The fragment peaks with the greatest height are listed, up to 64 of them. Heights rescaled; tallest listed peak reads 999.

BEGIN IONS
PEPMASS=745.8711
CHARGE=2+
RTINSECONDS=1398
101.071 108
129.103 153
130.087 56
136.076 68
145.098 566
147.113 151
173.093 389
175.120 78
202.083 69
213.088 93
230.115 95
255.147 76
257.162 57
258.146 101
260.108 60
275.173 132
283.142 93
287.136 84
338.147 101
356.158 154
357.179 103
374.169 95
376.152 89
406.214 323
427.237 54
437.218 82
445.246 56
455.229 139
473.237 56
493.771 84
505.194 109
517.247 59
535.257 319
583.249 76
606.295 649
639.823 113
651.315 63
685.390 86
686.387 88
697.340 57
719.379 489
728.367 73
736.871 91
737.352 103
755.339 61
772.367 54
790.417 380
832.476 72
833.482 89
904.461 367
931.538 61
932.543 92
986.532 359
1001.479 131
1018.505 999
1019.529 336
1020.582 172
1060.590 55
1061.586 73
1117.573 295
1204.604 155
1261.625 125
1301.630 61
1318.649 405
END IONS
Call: TAGGSVNNALAEMQK
Confidence in the match: firm
Modifications: none | Formula: C60H103N19O23S | Theoretical neutral mass: 1489.7195 Da | Intensity explained: 73% | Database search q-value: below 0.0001 | From protein: TonB protein, putative (DVU_3101, Q726K6) | Protein's organism: Nitratidesulfovibrio vulgaris | Order taken from the database: T1-A2
Ion assignments: imm(Q) = 101.07; y(1)-H2O = 129.10; y(1)-NH3 = 130.09; a(2) = 145.10; y(1) = 147.11; b(2) = 173.09; GGS internal = 202.08; b(3) = 230.12; y(2)-H2O = 257.16; y(2)-NH3 = 258.15; MQ internal = 260.11; y(2) = 275.17; b(4) = 287.14; b(5)-H2O = 356.16; b(5) = 374.17; y(3) = 406.21; a(6) = 445.25; b(6)-H2O = 455.23; b(6) = 473.24; y(4)-H2O = 517.25; y(4) = 535.26; y(5) = 606.30; y(13)-NH3++ = 651.32; y(6) = 719.38; parent-H2O++ = 736.87; parent-NH3++ = 737.35; b(9)-NH3 = 755.34; b(9) = 772.37; y(7) = 790.42; y(8) = 904.46; y(9)-NH3 = 1001.48; y(9) = 1018.51; y(10) = 1117.57; y(11) = 1204.60; y(12) = 1261.63; y(13)-NH3 = 1301.63; y(13) = 1318.65

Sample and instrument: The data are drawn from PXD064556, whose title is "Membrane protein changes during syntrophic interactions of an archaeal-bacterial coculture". The study covers Nitratidesulfovibrio vulgaris str. Hildenborough and Methanococcus maripaludis S2. Experimental condition: material: whole cells; medium: CCMA medium, anaerobic, 37 °C; time: stationary phase. Digestion protease: trypsin. MS2 spectra: HCD, acquired on Orbitrap Exploris 480.